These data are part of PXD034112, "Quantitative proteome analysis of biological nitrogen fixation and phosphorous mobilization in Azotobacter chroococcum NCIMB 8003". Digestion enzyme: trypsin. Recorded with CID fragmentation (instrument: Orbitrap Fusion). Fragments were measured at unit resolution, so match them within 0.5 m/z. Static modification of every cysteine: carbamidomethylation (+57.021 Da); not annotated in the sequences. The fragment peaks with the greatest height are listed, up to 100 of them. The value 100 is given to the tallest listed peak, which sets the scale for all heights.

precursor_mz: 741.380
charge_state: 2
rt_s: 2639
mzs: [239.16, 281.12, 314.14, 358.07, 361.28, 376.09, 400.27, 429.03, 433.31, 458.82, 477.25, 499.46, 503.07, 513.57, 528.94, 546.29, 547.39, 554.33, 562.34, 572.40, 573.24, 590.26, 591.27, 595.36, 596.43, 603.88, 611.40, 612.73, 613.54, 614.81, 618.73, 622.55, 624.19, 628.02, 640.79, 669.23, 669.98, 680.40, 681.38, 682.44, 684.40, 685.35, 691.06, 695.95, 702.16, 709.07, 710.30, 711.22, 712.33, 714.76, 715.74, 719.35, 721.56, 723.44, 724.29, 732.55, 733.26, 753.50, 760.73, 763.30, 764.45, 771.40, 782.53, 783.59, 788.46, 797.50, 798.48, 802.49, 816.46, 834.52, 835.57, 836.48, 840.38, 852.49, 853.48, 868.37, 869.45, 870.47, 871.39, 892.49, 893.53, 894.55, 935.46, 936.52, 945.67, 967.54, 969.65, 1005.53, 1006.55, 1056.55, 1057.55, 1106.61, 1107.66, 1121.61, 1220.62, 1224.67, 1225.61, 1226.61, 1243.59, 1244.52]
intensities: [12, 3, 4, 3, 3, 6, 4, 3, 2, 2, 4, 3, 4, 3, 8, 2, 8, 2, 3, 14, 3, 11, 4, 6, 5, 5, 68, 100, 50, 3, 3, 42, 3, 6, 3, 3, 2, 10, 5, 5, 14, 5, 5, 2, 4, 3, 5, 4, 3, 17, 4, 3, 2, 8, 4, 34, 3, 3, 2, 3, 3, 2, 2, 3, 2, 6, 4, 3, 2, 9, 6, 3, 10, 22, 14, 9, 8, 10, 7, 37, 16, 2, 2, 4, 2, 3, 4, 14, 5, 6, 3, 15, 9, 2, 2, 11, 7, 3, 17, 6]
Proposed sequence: THHTLPDFIMNR [99%]
Modifications: none
Formula: C65H100N20O18S
Calculated monoisotopic mass: 1480.7245 Da
Cleavages seen: 5 of 11
Neutral mass: 1480.745 Da
Residues whose order the peaks leave open: T1-H2, P6-D7, F8-R12
Explained peaks:
ion	m/z
y5	680.40
y7	892.49
y8	1005.53
y9	1106.61
y10	1243.59
y10²⁺	622.55
b2	239.16
b4	477.25
b5	590.26
b7	802.49
b5-H2O	572.40
a5	562.34
precursor-H2O²⁺	732.55
b5-H2O 13C	573.24
b5 13C	591.27
y5 13C	681.38
y7 13C	893.53
y8 13C	1006.55
y9 13C	1107.66
y10 13C	1244.52